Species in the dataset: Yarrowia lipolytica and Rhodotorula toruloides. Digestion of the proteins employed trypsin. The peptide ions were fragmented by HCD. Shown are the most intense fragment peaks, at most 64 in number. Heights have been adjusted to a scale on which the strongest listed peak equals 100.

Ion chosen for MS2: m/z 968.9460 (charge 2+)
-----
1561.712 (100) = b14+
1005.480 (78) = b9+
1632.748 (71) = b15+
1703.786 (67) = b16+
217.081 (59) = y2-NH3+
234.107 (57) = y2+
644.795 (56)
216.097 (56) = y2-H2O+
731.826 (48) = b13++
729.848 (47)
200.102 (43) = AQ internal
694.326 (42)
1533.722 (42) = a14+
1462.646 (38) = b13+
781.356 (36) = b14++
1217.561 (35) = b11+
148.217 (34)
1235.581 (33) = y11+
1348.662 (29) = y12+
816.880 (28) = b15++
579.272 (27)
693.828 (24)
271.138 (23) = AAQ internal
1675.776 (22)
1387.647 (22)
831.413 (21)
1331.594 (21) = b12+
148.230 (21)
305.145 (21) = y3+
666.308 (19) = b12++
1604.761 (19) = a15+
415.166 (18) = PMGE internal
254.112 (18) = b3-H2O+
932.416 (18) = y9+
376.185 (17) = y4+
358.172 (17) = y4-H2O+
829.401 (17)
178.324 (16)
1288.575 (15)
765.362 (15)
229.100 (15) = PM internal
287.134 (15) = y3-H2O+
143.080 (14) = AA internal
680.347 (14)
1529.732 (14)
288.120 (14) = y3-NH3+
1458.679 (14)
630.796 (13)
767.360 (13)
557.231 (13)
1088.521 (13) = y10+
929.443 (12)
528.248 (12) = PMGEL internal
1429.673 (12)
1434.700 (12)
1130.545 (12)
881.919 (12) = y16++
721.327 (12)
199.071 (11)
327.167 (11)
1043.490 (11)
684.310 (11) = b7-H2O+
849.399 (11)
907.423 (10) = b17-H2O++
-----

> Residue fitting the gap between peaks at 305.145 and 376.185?
For a gap of 71.040, the match is alanine (A), with residue mass 71.037.

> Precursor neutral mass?
Applying (m/z − 1.00728) × 2 yields 1935.877 Da.

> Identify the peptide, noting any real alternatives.
SSPMGELFRPDNMVAAQS - confident

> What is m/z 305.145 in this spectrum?
The peak at m/z 305.145 comes from y3+, that is, the last 3 residues (AQS), charge 1+.

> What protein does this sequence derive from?
Tubulin beta chain (RHTO0S_14e04038g, A0A061BKD4, Rhodotorula toruloides), residues 78 to 95 (other genes whose proteins hold it: 1).

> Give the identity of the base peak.
m/z 1561.712: b14+, the first 14 residues (SSPMGELFRPDNMV), charge 1+.

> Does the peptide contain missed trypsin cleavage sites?
No, none.